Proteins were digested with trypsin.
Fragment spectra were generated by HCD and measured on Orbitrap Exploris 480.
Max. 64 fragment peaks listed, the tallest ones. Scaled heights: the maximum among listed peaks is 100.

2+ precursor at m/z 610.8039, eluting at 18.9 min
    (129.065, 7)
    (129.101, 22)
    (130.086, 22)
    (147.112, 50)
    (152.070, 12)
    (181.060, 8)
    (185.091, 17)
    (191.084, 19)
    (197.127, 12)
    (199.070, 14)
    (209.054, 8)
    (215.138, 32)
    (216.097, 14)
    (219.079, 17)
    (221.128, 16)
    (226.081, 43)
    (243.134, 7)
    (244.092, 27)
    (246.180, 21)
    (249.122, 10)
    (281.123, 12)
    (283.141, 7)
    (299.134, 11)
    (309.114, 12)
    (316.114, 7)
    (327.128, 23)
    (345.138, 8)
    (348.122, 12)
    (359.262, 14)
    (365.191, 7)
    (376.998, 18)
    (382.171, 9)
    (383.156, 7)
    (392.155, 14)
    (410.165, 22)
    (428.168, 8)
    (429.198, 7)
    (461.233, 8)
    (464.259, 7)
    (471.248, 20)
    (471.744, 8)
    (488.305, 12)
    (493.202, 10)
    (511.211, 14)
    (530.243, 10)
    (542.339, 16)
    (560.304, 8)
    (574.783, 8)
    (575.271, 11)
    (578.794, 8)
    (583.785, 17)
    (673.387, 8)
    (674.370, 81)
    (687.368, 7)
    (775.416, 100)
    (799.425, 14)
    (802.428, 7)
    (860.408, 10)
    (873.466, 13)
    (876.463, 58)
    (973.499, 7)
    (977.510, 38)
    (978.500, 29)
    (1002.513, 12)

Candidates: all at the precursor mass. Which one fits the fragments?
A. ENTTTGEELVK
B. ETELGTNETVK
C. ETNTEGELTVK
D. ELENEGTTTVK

Final answer: A, ENTTTGEELVK.

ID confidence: 0.99
Peak labels:
775.416: y7
674.370: y6
876.463: y8
147.112: y1
226.081: b2-H2O
977.510: y9
215.138: int(EL-CO)
244.092: b2
327.128: b3-H2O
130.086: y1-NH3
129.101: y1-H2O
246.180: y2
359.262: y3
216.097: a2
488.305: y4
345.138: b3
243.134: int(EL)
429.198: int(GEEL)
316.114: int(GEE)